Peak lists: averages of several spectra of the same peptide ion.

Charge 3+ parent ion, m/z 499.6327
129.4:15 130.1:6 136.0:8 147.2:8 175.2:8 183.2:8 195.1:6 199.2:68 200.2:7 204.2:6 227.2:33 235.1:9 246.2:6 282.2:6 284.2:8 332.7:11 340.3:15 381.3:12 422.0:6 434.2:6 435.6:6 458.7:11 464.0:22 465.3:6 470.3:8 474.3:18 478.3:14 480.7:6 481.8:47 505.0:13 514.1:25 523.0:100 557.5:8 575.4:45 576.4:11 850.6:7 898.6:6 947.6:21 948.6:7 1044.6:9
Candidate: LILLPPSSTPPPHK
Posterior probability: 0.99
Calculated monoisotopic mass: 1495.8762 Da
Backbone bonds with an ion: 10 of 13
Residues whose order the peaks leave open: S7-T9
Fragment assignments: 130.1 = y1-NH3; 147.2 = y1; 199.2 = a2; 227.2 = b2; 284.2 = y2; 340.3 = b3; 381.3 = y3; 474.3 = y9++; 478.3 = y4; 523.0 = y10++; 557.5 = y5-H2O; 575.4 = y5; 576.4 = y5 13C; 850.6 = y8; 947.6 = y9; 948.6 = y9 13C; 1044.6 = y10

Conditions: The sample originates from Zea mays. Spectra were acquired by HCD fragmentation. Fragment tolerance: 0.5 m/z.